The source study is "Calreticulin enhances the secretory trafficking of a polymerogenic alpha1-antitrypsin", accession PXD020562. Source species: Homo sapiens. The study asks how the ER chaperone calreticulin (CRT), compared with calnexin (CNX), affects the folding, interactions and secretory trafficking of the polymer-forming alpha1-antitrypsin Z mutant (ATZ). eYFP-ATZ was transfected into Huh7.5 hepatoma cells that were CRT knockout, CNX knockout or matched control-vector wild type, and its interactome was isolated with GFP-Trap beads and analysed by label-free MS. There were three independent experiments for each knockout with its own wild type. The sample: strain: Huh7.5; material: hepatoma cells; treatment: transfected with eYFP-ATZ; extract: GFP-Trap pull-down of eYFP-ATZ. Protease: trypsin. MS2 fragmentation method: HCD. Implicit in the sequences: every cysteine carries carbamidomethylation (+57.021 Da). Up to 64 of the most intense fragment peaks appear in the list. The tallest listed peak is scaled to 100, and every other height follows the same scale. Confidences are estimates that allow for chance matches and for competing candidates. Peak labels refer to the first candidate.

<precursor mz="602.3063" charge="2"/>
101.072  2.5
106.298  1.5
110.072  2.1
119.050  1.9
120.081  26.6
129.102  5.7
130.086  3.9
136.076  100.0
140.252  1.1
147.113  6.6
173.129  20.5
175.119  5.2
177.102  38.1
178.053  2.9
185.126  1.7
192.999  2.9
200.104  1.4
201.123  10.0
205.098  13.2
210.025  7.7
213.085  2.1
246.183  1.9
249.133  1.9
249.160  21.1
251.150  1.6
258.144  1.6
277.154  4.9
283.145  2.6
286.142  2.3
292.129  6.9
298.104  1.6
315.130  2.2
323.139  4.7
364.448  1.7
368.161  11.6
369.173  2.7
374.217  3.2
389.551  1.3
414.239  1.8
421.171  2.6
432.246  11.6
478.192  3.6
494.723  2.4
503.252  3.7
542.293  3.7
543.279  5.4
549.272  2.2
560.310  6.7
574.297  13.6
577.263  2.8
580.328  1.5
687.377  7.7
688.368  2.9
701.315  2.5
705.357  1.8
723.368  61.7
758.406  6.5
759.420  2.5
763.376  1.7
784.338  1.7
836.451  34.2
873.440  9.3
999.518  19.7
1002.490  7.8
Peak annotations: 147.113 y1 +K | 246.183 y2 +V | 432.246 y4 +EG | 560.310 y5 +Q | 723.368 y6 +Y | 836.451 y7 +I | 999.518 y8 +Y | 205.098 b2 +GF | 368.161 b3 +Y | 129.102 y1-H2O | 130.086 y1-NH3 | 414.239 y4-H2O | 542.293 y5-H2O | 543.279 y5-NH3 | 705.357 y6-H2O | 177.102 a2 | 249.160 YI-CO internal | 277.154 YI internal | 286.142 EGV internal | 292.129 YQ internal | 315.130 QEG internal | 421.171 YQE internal | 478.192 YQEG internal | 101.072 Imm-Q | 120.081 Imm-F | 136.076 Imm-Y
Peptide: GFYIYQEGVK
Match probability: 99%
Could also be: none
Modified residues: none | Formula: C58H82N12O16 | Intensity explained: 72% | Backbone bonds with an ion: 7 of 9 | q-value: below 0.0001 | Protein match: Trifunctional enzyme subunit alpha, mitochondrial (HADHA, P40939) | Residues: 635-644 | Neutral mass: 1202.598 Da